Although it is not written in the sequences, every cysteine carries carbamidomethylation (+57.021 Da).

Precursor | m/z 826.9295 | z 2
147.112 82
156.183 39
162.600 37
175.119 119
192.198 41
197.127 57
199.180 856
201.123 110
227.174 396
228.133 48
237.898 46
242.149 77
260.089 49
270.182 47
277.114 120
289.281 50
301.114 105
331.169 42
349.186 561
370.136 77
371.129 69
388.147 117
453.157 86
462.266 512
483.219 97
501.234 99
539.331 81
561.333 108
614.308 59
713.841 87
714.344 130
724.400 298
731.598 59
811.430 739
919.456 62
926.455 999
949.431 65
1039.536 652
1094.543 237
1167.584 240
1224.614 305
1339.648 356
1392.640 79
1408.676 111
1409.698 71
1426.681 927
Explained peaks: 175.119 y_1, 199.180 a_2, 201.123 int(IS), 227.174 b_2, 242.149 int(QL), 260.089 int(SN(deam)G), 301.114 int(N(deam)GQ), 331.169 y_3-H2O, 349.186 y_3, 388.147 int(SN(deam)GQ), 462.266 y_4, 561.333 y_5, 614.308 b_6, 713.841 y_13++, 714.344 y_13++ isotope, 724.400 y_6, 811.430 y_7, 926.455 y_8, 1039.536 y_9, 1167.584 y_10, 1224.614 y_11, 1339.648 y_12, 1408.676 y_13-H2O, 1426.681 y_13
Top candidate: LISN(deam)GQLDSYVISSR
Match probability: 99%
Theoretical neutral mass: 1651.8417 Da | Explained intensity: 83% | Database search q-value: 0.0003 | Species: Bdellovibrio bacteriovorus | Residues whose order the peaks leave open: none

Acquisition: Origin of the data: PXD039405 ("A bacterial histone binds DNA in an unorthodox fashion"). The sample: organism: Bdellovibrio bacteriovorus; material: cells; extract: whole cell extract; method: Q Exactive, HCD, 120 min gradient. Enzymatic digestion was performed using trypsin. Precursor fragmentation: HCD.